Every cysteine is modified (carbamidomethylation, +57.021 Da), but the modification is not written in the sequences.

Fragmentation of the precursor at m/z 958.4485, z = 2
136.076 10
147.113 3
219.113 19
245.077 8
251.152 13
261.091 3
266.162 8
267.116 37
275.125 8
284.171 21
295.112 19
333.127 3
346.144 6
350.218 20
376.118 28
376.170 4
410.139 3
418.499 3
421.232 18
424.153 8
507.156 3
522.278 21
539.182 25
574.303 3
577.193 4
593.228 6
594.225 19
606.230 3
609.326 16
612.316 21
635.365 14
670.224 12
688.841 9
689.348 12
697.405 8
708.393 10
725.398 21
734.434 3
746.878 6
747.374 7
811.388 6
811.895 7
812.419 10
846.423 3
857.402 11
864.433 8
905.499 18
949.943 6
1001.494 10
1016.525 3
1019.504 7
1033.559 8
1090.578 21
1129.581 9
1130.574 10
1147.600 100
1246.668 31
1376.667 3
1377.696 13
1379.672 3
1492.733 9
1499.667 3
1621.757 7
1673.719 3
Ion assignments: imm Y at 136.076, y1 at 147.113, internal ED at 245.077, internal ME at 261.091, y2-H2O at 266.162, a2 at 267.116, internal HH at 275.125, y2 at 284.171, b2 at 295.112, internal DMV at 346.144, internal MED at 376.118, y3 at 421.232, b3 at 424.153, internal MEDM at 507.156, y4 at 522.278, b4 at 539.182, y11++ at 574.303, y5 at 635.365, b5 at 670.224, y6 at 734.434, y14++ at 746.878, y14++ iso1 at 747.374, y15++ at 811.388, y15++ iso1 at 811.895, y8 at 905.499, prec-NH3++ at 949.943, y9-NH3 at 1016.525, y9 at 1033.559, y10 at 1090.578, y11-H2O at 1129.581, y11-NH3 at 1130.574, y11 at 1147.600, y12 at 1246.668, y13 at 1377.696, y14 at 1492.733, y15 at 1621.757
Proposed peptides: {"YMEDMVGGQGNVLTHHK": "very high, 99%"}
Formula: C81H126N24O26S2; Calculated mass: 1914.8717 Da; Precursor mass error: +5.6 ppm; Bond coverage: 14 of 16; Protein's organism: Drosophila melanogaster; Measured neutral mass: 1914.882 Da; Order not shown by the fragments: Y1-M2, G10-N11

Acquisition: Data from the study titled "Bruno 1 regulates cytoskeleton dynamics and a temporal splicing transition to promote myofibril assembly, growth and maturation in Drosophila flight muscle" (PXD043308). Sampled organism(s): Drosophila melanogaster. Conditions of this sample: material: flight muscle. The enzyme used for digestion was trypsin. MS/MS on Q Exactive HF, fragmentation by HCD.